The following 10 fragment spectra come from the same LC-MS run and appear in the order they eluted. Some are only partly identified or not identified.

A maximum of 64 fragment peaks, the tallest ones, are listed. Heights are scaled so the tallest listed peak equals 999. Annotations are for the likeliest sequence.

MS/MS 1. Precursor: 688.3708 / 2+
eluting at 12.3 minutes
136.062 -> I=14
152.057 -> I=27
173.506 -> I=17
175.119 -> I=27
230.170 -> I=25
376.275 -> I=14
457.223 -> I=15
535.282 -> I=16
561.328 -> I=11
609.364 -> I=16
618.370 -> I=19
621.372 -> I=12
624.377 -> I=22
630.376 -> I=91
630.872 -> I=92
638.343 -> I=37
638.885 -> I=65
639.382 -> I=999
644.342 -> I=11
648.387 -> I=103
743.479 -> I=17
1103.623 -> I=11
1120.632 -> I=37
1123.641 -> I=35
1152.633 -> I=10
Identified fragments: 175.119 -> y1 +R; 535.282 -> y5; 743.479 -> b3-H3PO4; 639.382 -> parent-H3PO4++; 230.170 -> intact tag
Sequences that fit:
  [TMT6plex]-S[Phospho]K[TMT6plex]SSSVSR (weak, 50%)
  [TMT6plex]-SK[TMT6plex]S[Phospho]SSVSR (weak, 40%)
  anything else (very weak, 10%)
Localization is not certain.

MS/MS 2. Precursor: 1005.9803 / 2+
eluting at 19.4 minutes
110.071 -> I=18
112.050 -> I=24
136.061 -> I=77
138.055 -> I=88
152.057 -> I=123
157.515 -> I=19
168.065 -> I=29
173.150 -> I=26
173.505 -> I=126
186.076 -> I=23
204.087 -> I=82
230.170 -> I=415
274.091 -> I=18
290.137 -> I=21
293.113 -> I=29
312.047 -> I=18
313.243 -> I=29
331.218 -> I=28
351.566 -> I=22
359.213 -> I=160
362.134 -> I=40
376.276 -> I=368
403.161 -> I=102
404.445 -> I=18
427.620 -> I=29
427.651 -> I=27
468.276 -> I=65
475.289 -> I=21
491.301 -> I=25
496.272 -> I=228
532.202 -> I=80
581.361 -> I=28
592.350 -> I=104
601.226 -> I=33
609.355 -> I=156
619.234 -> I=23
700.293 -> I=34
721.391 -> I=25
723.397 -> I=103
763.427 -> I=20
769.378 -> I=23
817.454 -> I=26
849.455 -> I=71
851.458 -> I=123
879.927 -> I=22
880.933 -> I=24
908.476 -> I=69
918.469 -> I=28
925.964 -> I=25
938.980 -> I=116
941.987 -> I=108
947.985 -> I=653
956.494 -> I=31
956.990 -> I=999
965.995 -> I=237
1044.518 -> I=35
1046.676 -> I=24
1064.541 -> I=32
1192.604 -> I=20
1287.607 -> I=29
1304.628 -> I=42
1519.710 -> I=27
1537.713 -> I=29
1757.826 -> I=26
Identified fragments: 376.276 -> y1 +K[TMT6plex]; 491.301 -> y2 +D; 592.350 -> y3 +T; 721.391 -> y4 +E; 849.455 -> y5 +Q; 359.213 -> b1 +[TMT6plex]-E; 496.272 -> b2 +H; 609.355 -> b3 +L; 723.397 -> b4 +N; 851.458 -> b5 +Q; 908.476 -> b6 +G; 918.469 -> y6-H3PO4; 1304.628 -> y10-H3PO4; 1064.541 -> b8-H3PO4; 1537.713 -> b12-H3PO4; 331.218 -> a1; 468.276 -> a2; 581.361 -> a3; 956.990 -> parent-H3PO4++; 110.071 -> imm(H); 230.170 -> intact tag
Sequences that fit:
  [TMT6plex]-EHLNQGSS[Phospho]QETDK[TMT6plex] (moderate, 80%)
  [TMT6plex]-EHLNQGS[Phospho]SQETDK[TMT6plex] (very weak, 15%)
Localization is not certain.

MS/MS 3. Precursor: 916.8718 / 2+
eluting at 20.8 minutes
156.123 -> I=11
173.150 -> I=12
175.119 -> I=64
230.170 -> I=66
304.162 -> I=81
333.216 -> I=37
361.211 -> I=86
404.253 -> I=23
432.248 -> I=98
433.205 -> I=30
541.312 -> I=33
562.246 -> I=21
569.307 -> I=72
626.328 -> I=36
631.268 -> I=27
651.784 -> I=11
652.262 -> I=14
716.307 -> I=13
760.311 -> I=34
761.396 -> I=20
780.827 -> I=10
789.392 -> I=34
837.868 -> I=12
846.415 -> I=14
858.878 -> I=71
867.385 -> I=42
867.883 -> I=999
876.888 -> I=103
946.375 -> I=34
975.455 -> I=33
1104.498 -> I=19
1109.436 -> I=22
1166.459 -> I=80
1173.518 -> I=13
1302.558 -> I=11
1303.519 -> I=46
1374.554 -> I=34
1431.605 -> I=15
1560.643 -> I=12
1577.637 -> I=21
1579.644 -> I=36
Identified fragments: 175.119 -> y1 +R; 304.162 -> y2 +E; 433.205 -> y3 +E; 562.246 -> y4 +E; 361.211 -> b1 +[TMT6plex]-M; 432.248 -> b2 +A; 569.307 -> b3 +H; 626.328 -> b4 +G; 789.392 -> b5 +Y; 846.415 -> b6 +G; 975.455 -> b7 +E; 1104.498 -> b8 +E; 631.268 -> y5-H3PO4; 760.311 -> y6-H3PO4; 946.375 -> y8-H3PO4; 1109.436 -> y9-H3PO4; 1166.459 -> y10-H3PO4; 1303.519 -> y11-H3PO4; 652.262 -> y11-H3PO4++; 1374.554 -> y12-H3PO4; 1173.518 -> b9-H3PO4; 1302.558 -> b10-H3PO4; 651.784 -> b10-H3PO4++; 1431.605 -> b11-H3PO4; 716.307 -> b11-H3PO4++; 1560.643 -> b12-H3PO4; 780.827 -> b12-H3PO4++; 333.216 -> a1; 404.253 -> a2; 541.312 -> a3; 761.396 -> a5; 867.883 -> parent-H3PO4++; 230.170 -> intact tag
Sequences that fit:
  [TMT6plex]-MAHGYGEES[Phospho]EEER (very strong, 99%)

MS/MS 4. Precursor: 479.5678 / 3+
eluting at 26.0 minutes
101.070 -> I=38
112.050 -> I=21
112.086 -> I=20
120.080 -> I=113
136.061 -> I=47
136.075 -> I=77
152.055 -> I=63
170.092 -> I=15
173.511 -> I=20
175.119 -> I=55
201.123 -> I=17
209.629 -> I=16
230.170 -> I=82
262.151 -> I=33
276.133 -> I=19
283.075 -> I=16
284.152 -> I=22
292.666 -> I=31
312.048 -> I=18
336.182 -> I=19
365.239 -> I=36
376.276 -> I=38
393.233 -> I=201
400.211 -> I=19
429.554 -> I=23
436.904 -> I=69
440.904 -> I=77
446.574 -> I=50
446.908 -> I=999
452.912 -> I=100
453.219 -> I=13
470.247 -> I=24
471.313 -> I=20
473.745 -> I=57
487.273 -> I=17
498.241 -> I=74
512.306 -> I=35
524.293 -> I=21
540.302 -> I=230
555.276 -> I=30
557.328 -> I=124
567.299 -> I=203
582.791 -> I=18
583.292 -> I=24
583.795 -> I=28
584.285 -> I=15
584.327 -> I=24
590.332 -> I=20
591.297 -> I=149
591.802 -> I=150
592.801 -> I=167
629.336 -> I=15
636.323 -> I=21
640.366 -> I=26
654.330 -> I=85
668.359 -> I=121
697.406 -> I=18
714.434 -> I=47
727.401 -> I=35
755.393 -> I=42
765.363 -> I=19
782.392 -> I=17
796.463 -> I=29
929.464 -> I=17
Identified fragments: 175.119 -> y1 +R; 262.151 -> y2 +S; 209.629 -> y3++ +R; 393.233 -> b1 +[TMT6plex]-Y; 540.302 -> b2 +F; 668.359 -> b3 +Q; 755.393 -> b4 +S; 487.273 -> y4-H3PO4; 584.327 -> y5-H3PO4; 292.666 -> y5-H3PO4++; 336.182 -> y6-H3PO4++; 400.211 -> y7-H3PO4++; 473.745 -> y8-H3PO4++; 365.239 -> a1; 512.306 -> a2; 640.366 -> a3; 727.401 -> a4; 446.908 -> parent-H3PO4+++; 276.133 -> internal-FQ; 101.070 -> imm(Q); 112.086 -> imm(R-NH3); 120.080 -> imm(F); 136.075 -> imm(Y); 230.170 -> intact tag
Sequences that fit:
  [TMT6plex]-YFQSPS[Phospho]RSR (strong, 95%)

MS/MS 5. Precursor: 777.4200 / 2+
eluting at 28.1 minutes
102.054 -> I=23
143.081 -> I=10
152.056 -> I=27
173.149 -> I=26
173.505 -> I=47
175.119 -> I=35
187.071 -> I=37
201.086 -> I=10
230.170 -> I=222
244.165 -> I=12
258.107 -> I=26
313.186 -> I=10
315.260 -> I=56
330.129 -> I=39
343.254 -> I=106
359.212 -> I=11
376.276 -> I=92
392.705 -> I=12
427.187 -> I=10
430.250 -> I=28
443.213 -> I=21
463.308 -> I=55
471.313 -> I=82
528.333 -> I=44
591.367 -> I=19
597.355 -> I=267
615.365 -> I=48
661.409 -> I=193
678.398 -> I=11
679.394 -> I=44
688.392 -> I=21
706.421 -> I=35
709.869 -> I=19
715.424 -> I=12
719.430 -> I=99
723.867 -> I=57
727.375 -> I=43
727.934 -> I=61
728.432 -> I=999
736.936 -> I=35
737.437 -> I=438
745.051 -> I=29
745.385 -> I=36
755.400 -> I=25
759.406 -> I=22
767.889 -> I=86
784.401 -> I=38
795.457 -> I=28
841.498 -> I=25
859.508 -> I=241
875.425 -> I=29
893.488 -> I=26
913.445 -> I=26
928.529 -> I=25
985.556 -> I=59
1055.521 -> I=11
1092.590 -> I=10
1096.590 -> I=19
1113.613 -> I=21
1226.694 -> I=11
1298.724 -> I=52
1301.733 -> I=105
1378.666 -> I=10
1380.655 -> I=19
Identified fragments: 376.276 -> y1 +K[TMT6plex]; 463.308 -> y2 +S; 661.409 -> y4 +PT; 859.508 -> y6 +PT; 343.254 -> b1 +[TMT6plex]-L; 471.313 -> b2 +Q; 528.333 -> b3 +G; 841.498 -> y6-H2O; 928.529 -> y7-H3PO4; 985.556 -> y8-H3PO4; 1113.613 -> y9-H3PO4; 597.355 -> b4-H3PO4; 795.457 -> b6-H3PO4; 875.425 -> b6-H2O; 315.260 -> a1; 728.432 -> parent-H3PO4++; 230.170 -> intact tag
Sequences that fit:
  [TMT6plex]-LQGS[Phospho]PTPTSK[TMT6plex] (very strong, 98%)

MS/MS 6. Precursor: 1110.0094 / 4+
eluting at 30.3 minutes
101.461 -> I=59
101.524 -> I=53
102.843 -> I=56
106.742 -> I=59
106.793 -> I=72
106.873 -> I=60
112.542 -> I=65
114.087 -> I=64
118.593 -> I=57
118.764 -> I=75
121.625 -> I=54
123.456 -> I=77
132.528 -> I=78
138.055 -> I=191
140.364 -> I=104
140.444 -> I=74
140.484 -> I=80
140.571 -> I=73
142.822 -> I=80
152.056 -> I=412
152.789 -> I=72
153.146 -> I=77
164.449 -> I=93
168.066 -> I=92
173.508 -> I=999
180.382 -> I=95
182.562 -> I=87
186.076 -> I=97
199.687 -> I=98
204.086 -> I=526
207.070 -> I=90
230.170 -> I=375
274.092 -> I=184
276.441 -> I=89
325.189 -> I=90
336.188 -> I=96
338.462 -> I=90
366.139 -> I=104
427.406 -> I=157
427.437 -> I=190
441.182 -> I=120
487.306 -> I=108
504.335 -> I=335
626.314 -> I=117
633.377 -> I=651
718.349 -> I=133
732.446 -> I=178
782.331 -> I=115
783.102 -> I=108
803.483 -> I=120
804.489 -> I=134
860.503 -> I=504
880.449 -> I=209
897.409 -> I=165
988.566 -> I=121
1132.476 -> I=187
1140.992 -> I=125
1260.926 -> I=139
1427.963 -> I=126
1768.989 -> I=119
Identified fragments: 504.335 -> y2 +K[TMT6plex]Q; 633.377 -> y3 +E; 732.446 -> y4 +V; 803.483 -> y5 +A; 860.503 -> y6 +G; 988.566 -> y7 +Q; 880.449 -> b5; 718.349 -> b11++; 897.409 -> b14++ +DQD; 487.306 -> y2-NH3; 230.170 -> intact tag
Sequences that fit:
  [TMT6plex]-ETPWHGQGQGQDQDQDQDQGQGPSQESAAEQGAVEK[TMT6plex]Q (strong, 90%)

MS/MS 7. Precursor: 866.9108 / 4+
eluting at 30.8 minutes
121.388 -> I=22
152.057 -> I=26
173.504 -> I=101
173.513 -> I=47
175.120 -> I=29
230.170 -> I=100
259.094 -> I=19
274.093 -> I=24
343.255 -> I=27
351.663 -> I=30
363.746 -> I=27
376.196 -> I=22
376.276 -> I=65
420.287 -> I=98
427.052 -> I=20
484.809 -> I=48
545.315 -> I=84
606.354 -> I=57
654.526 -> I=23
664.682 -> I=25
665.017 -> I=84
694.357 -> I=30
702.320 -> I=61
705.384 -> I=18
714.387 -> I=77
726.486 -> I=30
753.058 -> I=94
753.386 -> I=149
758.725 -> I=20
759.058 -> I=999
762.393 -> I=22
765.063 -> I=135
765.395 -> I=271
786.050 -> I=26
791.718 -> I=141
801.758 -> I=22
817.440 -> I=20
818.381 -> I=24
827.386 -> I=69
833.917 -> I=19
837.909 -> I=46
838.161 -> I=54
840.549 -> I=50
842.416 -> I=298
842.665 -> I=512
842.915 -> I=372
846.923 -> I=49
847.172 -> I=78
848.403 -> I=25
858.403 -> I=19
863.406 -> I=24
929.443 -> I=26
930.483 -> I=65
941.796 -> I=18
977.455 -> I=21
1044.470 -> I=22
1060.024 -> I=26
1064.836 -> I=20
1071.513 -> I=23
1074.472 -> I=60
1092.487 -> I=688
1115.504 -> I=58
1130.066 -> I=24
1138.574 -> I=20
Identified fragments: 175.120 -> y1 +R; 726.486 -> y4 +PK[TMT6plex]P; 363.746 -> y4++; 420.287 -> y5++ +L; 484.809 -> y6++ +E; 606.354 -> y8++ +NE; 791.718 -> y18+++; 343.255 -> b1 +[TMT6plex]-I; 545.315 -> b3 +SD; 977.455 -> b7; 1092.487 -> b8 +D; 842.915 -> b13++; 705.384 -> y10-H3PO4++; 1074.472 -> b8-H2O; 842.416 -> parent-H3PO4++++; 230.170 -> intact tag; 842.665 -> parent-H3PO4++++ M+1
Sequences that fit:
  [TMT6plex]-ISDSESEDPPRNQASDS[Phospho]ENEELPK[TMT6plex]PR (weak, 55%)
  [TMT6plex]-ISDSESEDPPRNQAS[Phospho]DSENEELPK[TMT6plex]PR (very weak, 35%)
Localization is not certain.

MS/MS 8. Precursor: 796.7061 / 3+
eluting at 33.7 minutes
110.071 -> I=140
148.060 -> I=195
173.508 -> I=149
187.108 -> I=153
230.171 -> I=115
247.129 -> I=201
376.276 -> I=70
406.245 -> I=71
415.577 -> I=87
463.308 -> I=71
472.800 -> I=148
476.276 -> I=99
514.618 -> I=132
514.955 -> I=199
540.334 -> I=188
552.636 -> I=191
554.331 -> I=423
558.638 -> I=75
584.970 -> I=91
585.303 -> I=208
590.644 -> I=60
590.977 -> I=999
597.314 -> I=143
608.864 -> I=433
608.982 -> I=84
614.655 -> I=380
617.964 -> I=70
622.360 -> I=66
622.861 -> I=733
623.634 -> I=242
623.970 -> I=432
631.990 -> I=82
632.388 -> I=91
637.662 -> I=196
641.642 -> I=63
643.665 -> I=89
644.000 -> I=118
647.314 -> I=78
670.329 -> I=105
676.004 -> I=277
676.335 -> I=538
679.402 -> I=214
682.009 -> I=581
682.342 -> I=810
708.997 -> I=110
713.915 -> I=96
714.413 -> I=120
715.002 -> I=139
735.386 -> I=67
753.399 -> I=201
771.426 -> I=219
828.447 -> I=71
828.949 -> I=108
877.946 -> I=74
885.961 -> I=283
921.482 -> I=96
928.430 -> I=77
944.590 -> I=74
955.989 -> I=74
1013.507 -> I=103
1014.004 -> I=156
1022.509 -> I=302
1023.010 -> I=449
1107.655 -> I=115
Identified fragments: 148.060 -> y1 +E; 247.129 -> y2 +V; 944.590 -> b5; 472.800 -> b5++; 1107.655 -> b6 +Y; 554.331 -> b6++; 622.861 -> b7++ +H; 679.402 -> b8++ +L; 713.915 -> b9-H3PO4++; 771.426 -> b10-H3PO4++; 828.447 -> b11-H3PO4++; 885.961 -> b12-H3PO4++; 921.482 -> b13-H3PO4++; 1022.509 -> b15-H3PO4++; 110.071 -> imm(H); 230.171 -> intact tag; 714.413 -> b9-H3PO4++ M+1; 828.949 -> b11-H3PO4++ M+1; 1023.010 -> b15-H3PO4++ M+1
Sequences that fit:
  [TMT6plex]-VK[TMT6plex]GSNYHLS[Phospho]DNDASDVE (very strong, 99%)

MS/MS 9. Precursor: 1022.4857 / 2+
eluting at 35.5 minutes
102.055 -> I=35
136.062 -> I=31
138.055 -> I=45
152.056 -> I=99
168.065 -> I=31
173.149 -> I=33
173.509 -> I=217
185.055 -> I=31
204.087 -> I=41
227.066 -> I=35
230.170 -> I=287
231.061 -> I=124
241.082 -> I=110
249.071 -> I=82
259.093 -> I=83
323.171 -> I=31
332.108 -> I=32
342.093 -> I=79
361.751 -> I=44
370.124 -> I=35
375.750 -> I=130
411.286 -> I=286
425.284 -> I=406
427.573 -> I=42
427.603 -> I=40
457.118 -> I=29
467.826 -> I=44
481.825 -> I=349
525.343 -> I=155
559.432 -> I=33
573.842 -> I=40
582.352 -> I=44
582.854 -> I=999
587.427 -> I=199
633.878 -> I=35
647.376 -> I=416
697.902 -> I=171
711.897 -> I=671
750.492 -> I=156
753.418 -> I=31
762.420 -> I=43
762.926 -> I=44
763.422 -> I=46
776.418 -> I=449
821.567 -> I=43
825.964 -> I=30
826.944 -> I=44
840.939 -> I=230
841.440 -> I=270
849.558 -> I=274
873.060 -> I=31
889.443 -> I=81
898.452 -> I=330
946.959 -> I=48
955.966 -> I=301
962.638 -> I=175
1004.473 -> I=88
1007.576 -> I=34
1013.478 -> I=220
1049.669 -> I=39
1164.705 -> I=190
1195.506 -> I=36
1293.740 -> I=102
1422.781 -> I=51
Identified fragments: 249.071 -> y2 +DD; 587.427 -> b1 +[TMT6plex]-K[TMT6plex]; 750.492 -> b2 +Y; 849.558 -> b3 +V; 962.638 -> b4 +I; 1049.669 -> b5 +S; 1164.705 -> b6 +D; 582.854 -> b6++; 1293.740 -> b7 +E; 647.376 -> b7++; 1422.781 -> b8 +E; 711.897 -> b8++; 776.418 -> b9++ +E; 840.939 -> b10++ +E; 898.452 -> b11++ +D; 955.966 -> b12++ +D; 231.061 -> y2-H2O; 889.443 -> b11-H2O++; 946.959 -> b12-H2O++; 559.432 -> a1; 821.567 -> a3; 1013.478 -> parent-H2O++; 241.082 -> internal-EE-H2O; 259.093 -> internal-EE; 332.108 -> internal-SDE; 102.055 -> imm(E); 230.170 -> intact tag; 841.440 -> b10++ M+1
Sequences that fit:
  [TMT6plex]-K[TMT6plex]YVISDEEEEDDD (very strong, 99%)

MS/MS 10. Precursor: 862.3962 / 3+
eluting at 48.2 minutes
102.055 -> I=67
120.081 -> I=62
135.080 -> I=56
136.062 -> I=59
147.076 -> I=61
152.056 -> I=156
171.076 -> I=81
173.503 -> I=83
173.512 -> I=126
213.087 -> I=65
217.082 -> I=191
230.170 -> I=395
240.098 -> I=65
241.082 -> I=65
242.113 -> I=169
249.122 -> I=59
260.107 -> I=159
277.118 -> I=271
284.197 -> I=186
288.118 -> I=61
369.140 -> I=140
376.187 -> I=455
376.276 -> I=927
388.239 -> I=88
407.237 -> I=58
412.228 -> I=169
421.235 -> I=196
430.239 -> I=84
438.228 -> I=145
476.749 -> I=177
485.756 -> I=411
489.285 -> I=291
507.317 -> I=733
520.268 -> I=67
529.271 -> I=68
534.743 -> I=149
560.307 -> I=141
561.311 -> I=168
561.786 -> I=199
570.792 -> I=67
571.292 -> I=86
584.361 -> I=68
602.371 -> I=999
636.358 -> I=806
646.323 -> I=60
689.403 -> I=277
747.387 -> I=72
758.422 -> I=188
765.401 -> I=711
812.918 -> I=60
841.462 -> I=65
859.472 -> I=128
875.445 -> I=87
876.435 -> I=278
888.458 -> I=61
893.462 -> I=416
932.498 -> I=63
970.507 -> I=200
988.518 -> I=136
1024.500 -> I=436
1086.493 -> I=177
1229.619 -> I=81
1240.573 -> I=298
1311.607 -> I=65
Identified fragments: 376.276 -> y1 +K[TMT6plex]; 507.317 -> y2 +M; 636.358 -> y3 +E; 765.401 -> y4 +E; 893.462 -> y5 +Q; 1024.500 -> y6 +M; 1240.573 -> y8 +SE; 1311.607 -> y9 +A; 388.239 -> b2 +[TMT6plex]-SA; 489.285 -> b3 +T; 602.371 -> b4 +L; 689.403 -> b5 +S; 1086.493 -> b8 +S[Phospho]TE; 747.387 -> y4-H2O; 875.445 -> y5-H2O; 876.435 -> y5-NH3; 438.228 -> y5-H2O++; 584.361 -> b4-H2O; 758.422 -> b6-H3PO4; 859.472 -> b7-H3PO4; 988.518 -> b8-H3PO4; 217.082 -> internal-ES; 260.107 -> internal-MQ; 288.118 -> internal-ASE; 102.055 -> imm(E); 230.170 -> intact tag
Sequences that fit:
  [TMT6plex]-SATLSS[Phospho]TESTASEMQEEMK[TMT6plex] (strong, 90%)
  [TMT6plex]-SATLSST[Phospho]ESTASEMQEEMK[TMT6plex] (very weak, 5%)
Localization is not certain.

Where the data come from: The sample was prepared from Homo sapiens. Phosphoproteomic comparison of non-functioning pituitary neuroendocrine tumours grouped as non-invasive/non-recurrent, invasive and recurrent, aiming to find phosphorylation markers of recurrence after surgery. Tumour lysates were pooled per subgroup, TMT 4-plex labelled, combined, fractionated into 12 fractions and each fraction run in duplicate. Sample details: material: pituitary tumour tissue; clinical group: non-functioning pituitary tumour; extract: TiO2 phosphopeptide enrichment; tmt channels: non-invasive/non-recurrent (126), invasive (127, 129), recurrent (130); fraction: bRPLC fraction 6. Peptides were produced with trypsin as the protease. Peptides were fragmented with HCD and the spectra were recorded on LTQ Orbitrap.